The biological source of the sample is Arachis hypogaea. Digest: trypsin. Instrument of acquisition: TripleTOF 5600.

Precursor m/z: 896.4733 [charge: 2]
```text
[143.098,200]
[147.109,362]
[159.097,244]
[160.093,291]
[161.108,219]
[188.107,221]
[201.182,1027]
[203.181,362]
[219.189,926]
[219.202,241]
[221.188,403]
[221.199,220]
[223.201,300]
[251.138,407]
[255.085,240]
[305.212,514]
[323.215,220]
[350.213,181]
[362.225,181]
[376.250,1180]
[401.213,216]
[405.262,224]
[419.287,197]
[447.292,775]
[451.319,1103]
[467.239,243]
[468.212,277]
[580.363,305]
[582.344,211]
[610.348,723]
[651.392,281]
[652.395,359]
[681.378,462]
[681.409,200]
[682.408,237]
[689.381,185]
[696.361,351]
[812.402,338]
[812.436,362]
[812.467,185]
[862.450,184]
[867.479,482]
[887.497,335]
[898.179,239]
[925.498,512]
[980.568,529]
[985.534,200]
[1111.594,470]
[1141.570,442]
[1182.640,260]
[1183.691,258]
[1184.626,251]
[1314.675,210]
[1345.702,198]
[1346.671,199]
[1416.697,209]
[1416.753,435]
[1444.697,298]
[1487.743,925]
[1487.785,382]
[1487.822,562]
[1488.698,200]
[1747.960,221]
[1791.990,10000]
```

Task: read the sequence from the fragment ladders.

With m/z 896.4733 and charge 2+, the precursor has a neutral mass of 1790.932 Da.

y ladder (C-terminus first), start = water + proton (19.018):
y1 451.319: +432.301 = K(+304.21)
y2 580.363: +129.044 = E
y3 651.392: +71.029 = A
y5 867.479: +216.087 = tentatively D + T, or E + S, order unknown
y6 980.568: +113.089 = L/I
y7 1111.594: +131.026 = M
y8 1182.640: +71.046 = A
y9 1345.702: +163.062 = Y
y10 1416.753: +71.051 = A
Difference between MH+ and the last y ion: 375.19 = A with the terminal +304.21

In the b series, reading runs from the N-terminus and begins at a proton (1.007):
b1 376.250: +375.243 = A with the terminal +304.21
b2 447.292: +71.042 = A
b3 610.348: +163.056 = Y
b4 681.378: +71.030 = A
b5 812.436: +131.058 = M

Combined: (itraq8)-AAYAML{216.087}AEK(itraq8). These steps give only the mass of each gap. Mass does not tell L from I, so L stands for either.

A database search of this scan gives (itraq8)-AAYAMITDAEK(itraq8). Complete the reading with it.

Gap 216.087 -> TD (216.075)
The peptide's calculated mass is 1790.970 Da.

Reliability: 99%
Marked peaks:
- precursor, 1791.990
- b1, 376.250
- y1, 451.319
- b2, 447.292
- b3, 610.348
- y6, 980.568
- cleaved tag, 305.212
- b6, 925.498
- y5, 867.479
- y7, 1111.594
- b4, 681.378
- b8, 1141.570
- y10, 1416.753
- b5, 812.436
- precursor-H2O^2+, 887.497
- y2, 580.363
- y3, 651.392
- y8, 1182.640
- a3, 582.344
- y9, 1345.702
- a2, 419.287